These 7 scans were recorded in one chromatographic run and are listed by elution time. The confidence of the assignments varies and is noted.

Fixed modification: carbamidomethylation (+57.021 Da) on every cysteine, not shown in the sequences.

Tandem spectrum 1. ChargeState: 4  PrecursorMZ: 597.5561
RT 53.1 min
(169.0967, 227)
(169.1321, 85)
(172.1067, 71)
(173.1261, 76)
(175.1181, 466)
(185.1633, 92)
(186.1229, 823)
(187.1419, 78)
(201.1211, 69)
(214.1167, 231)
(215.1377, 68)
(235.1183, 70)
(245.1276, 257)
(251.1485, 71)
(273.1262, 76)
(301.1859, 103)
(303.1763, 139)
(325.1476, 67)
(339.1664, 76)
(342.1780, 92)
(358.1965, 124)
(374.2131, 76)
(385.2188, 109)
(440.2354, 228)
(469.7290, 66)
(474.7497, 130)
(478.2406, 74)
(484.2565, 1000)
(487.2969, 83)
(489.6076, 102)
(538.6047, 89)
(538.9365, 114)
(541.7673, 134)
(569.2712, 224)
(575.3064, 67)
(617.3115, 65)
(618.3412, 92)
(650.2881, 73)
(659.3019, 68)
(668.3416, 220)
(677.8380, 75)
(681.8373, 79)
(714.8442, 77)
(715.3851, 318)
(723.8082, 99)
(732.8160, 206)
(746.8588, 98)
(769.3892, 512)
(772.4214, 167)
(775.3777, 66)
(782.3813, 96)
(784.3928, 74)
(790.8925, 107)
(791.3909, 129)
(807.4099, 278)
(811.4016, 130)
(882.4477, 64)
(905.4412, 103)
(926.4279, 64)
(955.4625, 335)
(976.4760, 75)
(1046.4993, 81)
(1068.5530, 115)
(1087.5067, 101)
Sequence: NVQAAALHPETGQLWTVEHGAR selected as M+2
Match probability: 0.99
Explained intensity: 54%
Species: Nitrospira moscoviensis
Residues whose order the peaks leave open: N1-V2, A6-H8, P9-E10, T11-Q13, G20-A21
Peak identities:
| m/z | ion |
|---|---|
| 484.2565 | b5 |
| 186.1229 | a2 |
| 769.3892 | y7 |
| 175.1181 | y1 |
| 955.4625 | y8 |
| 214.1167 | b2 |
| 440.2354 | y4 |
| 569.2712 | y5 |
| 668.3416 | y6 |
| 303.1763 | y3 |
| 791.3909 | y14^2 13C |
| 1068.5530 | y9 |
| 790.8925 | y14^2 |
| 782.3813 | y14-NH3^2 |
| 342.1780 | b3 |
| 173.1261 | internal TV-CO |
| 677.8380 | y12^2 |
| 478.2406 | y8^2 |
| 251.1485 | internal LH |
| 235.1183 | internal HP |
| 201.1211 | internal TV |
| 325.1476 | b3-NH3 |
| 469.7290 | y8-NH3^2 |

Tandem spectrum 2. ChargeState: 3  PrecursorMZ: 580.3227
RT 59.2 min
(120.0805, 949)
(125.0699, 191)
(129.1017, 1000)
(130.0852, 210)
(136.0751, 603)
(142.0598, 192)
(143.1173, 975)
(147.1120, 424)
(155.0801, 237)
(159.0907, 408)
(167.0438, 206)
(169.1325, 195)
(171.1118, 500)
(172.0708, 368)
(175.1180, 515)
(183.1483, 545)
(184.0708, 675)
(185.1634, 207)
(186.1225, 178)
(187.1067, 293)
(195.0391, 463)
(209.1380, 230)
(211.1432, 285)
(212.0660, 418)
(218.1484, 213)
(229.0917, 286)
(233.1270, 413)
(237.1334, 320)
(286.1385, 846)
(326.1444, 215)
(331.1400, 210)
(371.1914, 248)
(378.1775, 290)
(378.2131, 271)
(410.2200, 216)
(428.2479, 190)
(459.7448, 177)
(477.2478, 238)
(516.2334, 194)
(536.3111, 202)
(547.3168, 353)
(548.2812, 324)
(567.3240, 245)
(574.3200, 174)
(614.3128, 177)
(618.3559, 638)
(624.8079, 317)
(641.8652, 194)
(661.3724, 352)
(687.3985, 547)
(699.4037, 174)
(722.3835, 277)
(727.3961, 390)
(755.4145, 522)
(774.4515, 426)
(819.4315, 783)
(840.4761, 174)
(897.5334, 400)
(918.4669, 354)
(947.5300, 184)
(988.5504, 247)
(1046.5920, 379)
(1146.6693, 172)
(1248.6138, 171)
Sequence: (+43.01)-AGATIHVVKPGETLFR
Match probability: 0.85
Other possibilities: another sequence or form (prob. 0.15)
Explained intensity: 20%
Species: Nitrospira moscoviensis
Residues whose order the peaks leave open: A1-G2, A3-I5, H6-V7, G11-E12, T13-F15
Peak identities:
| m/z | ion |
|---|---|
| 120.0805 | imm F |
| 819.4315 | y7 |
| 175.1180 | y1 |
| 1046.5920 | y9 |
| 172.0708 | b2 |
| 722.3835 | y6 |
| 410.2200 | y7^2 |
| 326.1444 | b4-H2O |
| 536.3111 | y4 |
| 641.8652 | y11^2 |
| 947.5300 | y8 |
| 574.3200 | precursor-H2O^3 |

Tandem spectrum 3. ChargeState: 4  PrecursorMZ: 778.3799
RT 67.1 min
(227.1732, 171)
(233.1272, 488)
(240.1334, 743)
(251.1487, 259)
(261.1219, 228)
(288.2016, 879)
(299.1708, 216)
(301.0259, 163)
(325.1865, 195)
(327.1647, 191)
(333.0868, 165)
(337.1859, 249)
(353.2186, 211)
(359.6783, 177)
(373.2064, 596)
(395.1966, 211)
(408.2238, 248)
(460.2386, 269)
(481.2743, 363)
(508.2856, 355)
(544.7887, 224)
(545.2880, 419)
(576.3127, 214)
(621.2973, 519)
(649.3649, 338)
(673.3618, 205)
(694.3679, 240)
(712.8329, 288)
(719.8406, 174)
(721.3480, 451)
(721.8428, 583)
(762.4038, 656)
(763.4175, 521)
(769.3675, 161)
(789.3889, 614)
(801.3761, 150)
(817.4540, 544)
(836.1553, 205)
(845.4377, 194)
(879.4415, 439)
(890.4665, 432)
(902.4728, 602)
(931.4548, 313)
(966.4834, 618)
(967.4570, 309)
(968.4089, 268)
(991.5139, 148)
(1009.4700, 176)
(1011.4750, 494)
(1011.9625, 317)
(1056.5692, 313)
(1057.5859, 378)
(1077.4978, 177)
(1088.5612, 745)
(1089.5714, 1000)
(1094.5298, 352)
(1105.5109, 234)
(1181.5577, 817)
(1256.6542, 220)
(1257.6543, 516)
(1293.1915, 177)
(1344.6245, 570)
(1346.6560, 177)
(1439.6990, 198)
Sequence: HLSPDAPALWCGDMNVAPRPIDVHSPEK selected as M+1
Match probability: 0.90
Explained intensity: 26%
Species: Nitrospira moscoviensis
Residues whose order the peaks leave open: H1-L2, S3-A6, G12-D13, M14-V16, A17-H24, P26-K28
Peak identities:
| m/z | ion |
|---|---|
| 240.1334 | internal APA |
| 789.3889 | b8 |
| 902.4728 | b9 |
| 373.2064 | y3 |
| 621.2973 | b6 |
| 1257.6543 | y11-NH3 |
| 1011.4750 | y18^2 |
| 931.4548 | y17^2 |
| 460.2386 | y4 |
| 251.1487 | b2 |
| 395.1966 | b8^2 |
| 353.2186 | internal APAL |
| 673.3618 | y12^2 |
| 845.4377 | y15^2 |
| 359.6783 | b7^2 |
| 333.0868 | internal CGD |

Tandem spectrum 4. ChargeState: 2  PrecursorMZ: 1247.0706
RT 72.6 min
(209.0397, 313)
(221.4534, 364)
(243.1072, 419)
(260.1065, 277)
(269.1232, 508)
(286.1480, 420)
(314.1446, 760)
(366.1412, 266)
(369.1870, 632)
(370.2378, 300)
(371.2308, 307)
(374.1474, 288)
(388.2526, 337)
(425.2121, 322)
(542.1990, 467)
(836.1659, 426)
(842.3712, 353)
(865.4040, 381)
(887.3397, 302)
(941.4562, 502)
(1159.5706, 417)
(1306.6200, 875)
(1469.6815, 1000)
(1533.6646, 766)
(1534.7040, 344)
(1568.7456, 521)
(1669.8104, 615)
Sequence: AGGGAMNSLTVYFDDKTNM(+15.99)DQLK selected as M+1
Match probability: 0.60
Other possibilities: another sequence or form (prob. 0.40)
Peak identities:
| m/z | ion |
|---|---|
| 1469.6815 | y12-CH4SO |
| 1306.6200 | y11-CH4SO |
| 1533.6646 | y12 |
| 314.1446 | b5 |
| 1568.7456 | y13-CH4SO |
| 542.1990 | b7-NH3 |
| 286.1480 | a5 |
| 243.1072 | b4 |
| 865.4040 | y7 |
| 842.3712 | b10-H2O |
| 388.2526 | y3 |
| 371.2308 | y3-NH3 |
| 374.1474 | internal GAMN |
| 260.1065 | internal GAM |

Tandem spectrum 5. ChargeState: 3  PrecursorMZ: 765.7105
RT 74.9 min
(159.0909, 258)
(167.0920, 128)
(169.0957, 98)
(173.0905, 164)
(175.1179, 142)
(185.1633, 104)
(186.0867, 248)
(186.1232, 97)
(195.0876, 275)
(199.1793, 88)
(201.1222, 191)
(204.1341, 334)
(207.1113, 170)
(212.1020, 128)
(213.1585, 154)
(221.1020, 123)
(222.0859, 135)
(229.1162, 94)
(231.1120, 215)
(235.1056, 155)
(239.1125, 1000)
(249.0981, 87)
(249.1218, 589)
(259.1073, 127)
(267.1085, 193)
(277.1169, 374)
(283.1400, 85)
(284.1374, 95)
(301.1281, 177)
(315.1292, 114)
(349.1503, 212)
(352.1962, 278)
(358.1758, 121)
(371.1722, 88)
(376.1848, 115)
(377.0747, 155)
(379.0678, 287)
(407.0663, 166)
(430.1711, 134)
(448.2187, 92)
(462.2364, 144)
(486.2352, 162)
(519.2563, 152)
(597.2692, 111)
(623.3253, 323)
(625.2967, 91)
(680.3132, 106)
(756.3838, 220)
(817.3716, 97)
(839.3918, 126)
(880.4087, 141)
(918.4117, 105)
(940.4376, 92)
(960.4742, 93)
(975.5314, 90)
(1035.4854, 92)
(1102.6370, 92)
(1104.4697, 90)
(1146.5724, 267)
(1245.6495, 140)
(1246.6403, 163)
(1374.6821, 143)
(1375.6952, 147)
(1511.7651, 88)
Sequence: EFVLMYHEVGDEAFRPLNK selected as M+1
Match probability: 0.85
Other possibilities: another sequence or form (prob. 0.15)
Explained intensity: 25%
Species: Nitrospira moscoviensis
Residues whose order the peaks leave open: E1-F2, L4-Y6, G10-K19
Peak identities:
| m/z | ion |
|---|---|
| 249.1218 | a2 |
| 277.1169 | b2 |
| 623.3253 | y11^2 |
| 1146.5724 | y10 |
| 756.3838 | y13^2 |
| 1375.6952 | y12 13C |
| 1374.6821 | y12 |
| 1245.6495 | y11 |
| 430.1711 | internal YHE |
| 259.1073 | b2-H2O |
| 358.1758 | b3-H2O |
| 376.1848 | b3 |
| 1511.7651 | y13 |

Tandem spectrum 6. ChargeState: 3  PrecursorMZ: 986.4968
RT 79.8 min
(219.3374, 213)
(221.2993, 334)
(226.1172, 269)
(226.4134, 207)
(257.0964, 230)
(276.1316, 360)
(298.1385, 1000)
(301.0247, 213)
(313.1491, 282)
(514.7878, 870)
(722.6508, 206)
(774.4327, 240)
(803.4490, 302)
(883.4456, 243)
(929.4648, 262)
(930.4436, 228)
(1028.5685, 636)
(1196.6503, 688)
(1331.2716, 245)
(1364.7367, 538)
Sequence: FQFTGASSPLMQPAEPAPAPQSSQAVLAK selected as M+1
Match probability: 0.60
Other possibilities: another sequence or form (prob. 0.40)
Peak identities:
| m/z | ion |
|---|---|
| 298.1385 | internal PAE |
| 514.7878 | y10^2 |
| 1196.6503 | y12 |
| 1028.5685 | y10 |
| 1364.7367 | y14 |
| 276.1316 | b2 |
| 803.4490 | y8 |
| 313.1491 | internal PQS |
| 226.1172 | internal QP |

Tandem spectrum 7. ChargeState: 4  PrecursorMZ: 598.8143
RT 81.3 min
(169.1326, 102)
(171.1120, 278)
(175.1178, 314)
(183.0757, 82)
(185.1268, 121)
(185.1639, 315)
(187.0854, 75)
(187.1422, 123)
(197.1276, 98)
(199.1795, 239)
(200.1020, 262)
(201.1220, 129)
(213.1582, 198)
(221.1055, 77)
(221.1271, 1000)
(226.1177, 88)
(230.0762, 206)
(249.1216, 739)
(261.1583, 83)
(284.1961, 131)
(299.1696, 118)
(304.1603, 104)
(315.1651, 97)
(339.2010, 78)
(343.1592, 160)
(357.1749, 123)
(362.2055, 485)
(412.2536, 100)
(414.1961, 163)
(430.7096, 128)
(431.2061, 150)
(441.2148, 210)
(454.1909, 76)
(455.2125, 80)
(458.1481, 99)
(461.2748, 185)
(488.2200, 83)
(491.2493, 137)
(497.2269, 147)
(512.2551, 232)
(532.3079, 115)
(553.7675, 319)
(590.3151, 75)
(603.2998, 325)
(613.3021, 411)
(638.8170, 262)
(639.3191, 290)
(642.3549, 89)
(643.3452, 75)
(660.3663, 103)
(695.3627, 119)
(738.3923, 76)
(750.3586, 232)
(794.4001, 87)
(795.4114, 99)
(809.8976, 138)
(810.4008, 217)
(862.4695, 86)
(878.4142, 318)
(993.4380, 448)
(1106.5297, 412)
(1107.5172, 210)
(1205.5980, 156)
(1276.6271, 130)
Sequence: TFLVAQIGGDLAVIDQHTAHER selected as M+1
Match probability: 0.99
Explained intensity: 81%
Species: Nitrospira moscoviensis
Residues whose order the peaks leave open: T1-F2, G8-D10
Peak identities:
| m/z | ion |
|---|---|
| 221.1271 | a2 |
| 249.1216 | b2 |
| 362.2055 | b3 |
| 993.4380 | y8 |
| 1106.5297 | y9 |
| 613.3021 | y5 |
| 603.2998 | y10^2 |
| 553.7675 | y9^2 |
| 878.4142 | y7 |
| 185.1639 | internal LV-CO |
| 175.1178 | y1 |
| 639.3191 | y11^2 13C |
| 171.1120 | internal VA |
| 200.1020 | internal AQ |
| 638.8170 | y11^2 |
| 750.3586 | y6 |
| 512.2551 | y4 |
| 810.4008 | y15^2 13C |
| 441.2148 | y3 |
| 230.0762 | internal GGD |
| 213.1582 | internal LV |
| 461.2748 | b4 |
| 343.1592 | internal IGGD |
| 1205.5980 | y10 |
| 431.2061 | y7-NH3^2 |
| 497.2269 | y8^2 |
| 809.8976 | y15^2 |
| 284.1961 | internal LVA |
| 1276.6271 | y11 |
| 430.7096 | y7-H2O^2 |
| 357.1749 | internal IDQ |
| 185.1268 | internal LA |
| 695.3627 | y12^2 |
| 299.1696 | internal VAQ |
| 532.3079 | b5 |
| 304.1603 | y2 |
| 660.3663 | b6 |
| 412.2536 | internal LVAQ |
| 642.3549 | b6-H2O |
| 261.1583 | internal FL |
| 488.2200 | y8-H2O^2 |
| 643.3452 | b6-NH3 |

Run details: Species sampled: Nitrospira moscoviensis. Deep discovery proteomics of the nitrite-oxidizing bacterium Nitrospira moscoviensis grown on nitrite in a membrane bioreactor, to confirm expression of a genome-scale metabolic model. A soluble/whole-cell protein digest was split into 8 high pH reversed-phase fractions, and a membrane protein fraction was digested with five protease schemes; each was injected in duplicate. Recorded for this sample: run type: fraction series; strain: M-1; genome: NZ_CP011801.1; material: cells; medium: NOB mineral salts medium with nitrite; setting: membrane bioreactor, steady state; extract: soluble protein fraction, high pH reversed-phase fractionated; fraction: high pH fraction 6. Proteolysis: trypsin. Acquisition instrument: Q Exactive.